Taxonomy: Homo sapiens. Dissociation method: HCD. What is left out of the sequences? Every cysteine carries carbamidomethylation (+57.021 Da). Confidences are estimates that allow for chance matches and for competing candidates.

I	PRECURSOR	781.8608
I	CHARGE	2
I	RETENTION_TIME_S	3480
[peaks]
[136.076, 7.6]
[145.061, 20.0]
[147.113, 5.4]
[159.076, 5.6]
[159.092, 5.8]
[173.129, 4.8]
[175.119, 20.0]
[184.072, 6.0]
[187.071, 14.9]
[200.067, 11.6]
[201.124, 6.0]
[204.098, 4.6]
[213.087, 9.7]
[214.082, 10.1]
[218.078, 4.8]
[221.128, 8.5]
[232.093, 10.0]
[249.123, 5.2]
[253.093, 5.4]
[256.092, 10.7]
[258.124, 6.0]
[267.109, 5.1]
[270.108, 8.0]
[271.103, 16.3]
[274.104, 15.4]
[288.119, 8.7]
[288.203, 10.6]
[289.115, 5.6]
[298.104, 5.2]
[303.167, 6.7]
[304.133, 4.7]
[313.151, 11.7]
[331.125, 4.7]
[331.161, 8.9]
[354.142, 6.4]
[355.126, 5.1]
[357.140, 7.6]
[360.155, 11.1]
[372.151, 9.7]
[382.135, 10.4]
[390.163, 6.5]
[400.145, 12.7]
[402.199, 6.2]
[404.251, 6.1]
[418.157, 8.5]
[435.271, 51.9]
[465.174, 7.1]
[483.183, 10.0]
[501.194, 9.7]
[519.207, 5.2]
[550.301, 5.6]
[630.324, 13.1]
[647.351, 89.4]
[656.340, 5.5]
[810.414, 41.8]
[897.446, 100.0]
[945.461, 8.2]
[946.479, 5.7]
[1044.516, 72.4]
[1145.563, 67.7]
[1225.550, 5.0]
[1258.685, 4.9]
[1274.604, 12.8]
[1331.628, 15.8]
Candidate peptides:
- SGSGETFSYPDFLR (near certain, 99%)
Modifications: none
Theoretical neutral mass: 1561.7049 Da
Explained intensity: 79%
Backbone bonds with an ion: 12 of 13
Neutral mass: 1561.707 Da
Order taken from the database: S1-G2
Ions assigned: 136.076 -> imm(Y), 145.061 -> b2, 159.076 -> internal GE-CO, 175.119 -> y1, 187.071 -> internal GE, 204.098 -> a3, 213.087 -> internal PD, 214.082 -> b3-H2O, 221.128 -> internal TF-CO, 232.093 -> b3, 249.123 -> internal TF, 256.092 -> internal SGE-H2O, 270.108 -> internal GET-H2O, 271.103 -> b4-H2O, 274.104 -> internal SGE, 288.119 -> internal GET, 288.203 -> y2, 289.115 -> b4, 331.125 -> internal GSGE, 360.155 -> internal PDF, 390.163 -> a5, 400.145 -> b5-H2O, 418.157 -> b5, 435.271 -> y3, 501.194 -> b6-H2O, 519.207 -> b6, 550.301 -> y4, 630.324 -> y5-NH3, 647.351 -> y5, 810.414 -> y6, 897.446 -> y7, 1044.516 -> y8, 1145.563 -> y9, 1274.604 -> y10, 1331.628 -> y11